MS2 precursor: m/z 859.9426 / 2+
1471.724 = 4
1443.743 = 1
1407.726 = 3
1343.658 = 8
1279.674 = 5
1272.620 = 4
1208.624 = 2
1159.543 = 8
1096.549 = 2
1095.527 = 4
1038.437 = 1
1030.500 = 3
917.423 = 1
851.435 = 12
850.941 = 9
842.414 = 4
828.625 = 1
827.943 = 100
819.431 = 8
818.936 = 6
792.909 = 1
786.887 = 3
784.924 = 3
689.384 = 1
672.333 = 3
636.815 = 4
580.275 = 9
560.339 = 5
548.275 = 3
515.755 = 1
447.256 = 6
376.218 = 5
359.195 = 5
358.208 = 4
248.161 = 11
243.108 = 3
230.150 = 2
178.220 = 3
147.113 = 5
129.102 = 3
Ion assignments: [(129.102, "y1-H2O"), (147.113, "y1"), (230.150, "y2-H2O"), (243.108, "b2"), (248.161, "y2"), (358.208, "y3-H2O"), (359.195, "y3-NH3"), (376.218, "y3"), (447.256, "y4"), (515.755, "b8 2+"), (560.339, "y5"), (580.275, "b9 2+"), (636.815, "b10 2+"), (672.333, "b11 2+"), (689.384, "y6"), (786.887, "b13 2+"), (827.943, "precursor-CH4SO 2+"), (850.941, "precursor-H2O 2+"), (851.435, "precursor-NH3 2+"), (917.423, "b7"), (1030.500, "b8"), (1095.527, "b9-CH4SO"), (1096.549, "b9-CH4SO isotope"), (1159.543, "b9"), (1208.624, "b10-CH4SO"), (1272.620, "b10"), (1279.674, "b11-CH4SO"), (1343.658, "b11"), (1407.726, "b12-CH4SO"), (1443.743, "a12"), (1471.724, "b12")]
Peptide call: NQLREM(ox)ELELAQTK - 99%
Modifications: oxidation on M6
Molecular formula: C71H123N21O26S
Mass error: +2.2 ppm
Intensity explained: 89%
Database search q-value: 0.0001
Residues the ladder does not order: N1-Q2, L3-E7

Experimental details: How were the spectra acquired? On Orbitrap Fusion ETD, using HCD. The sample consists of synthetic peptides.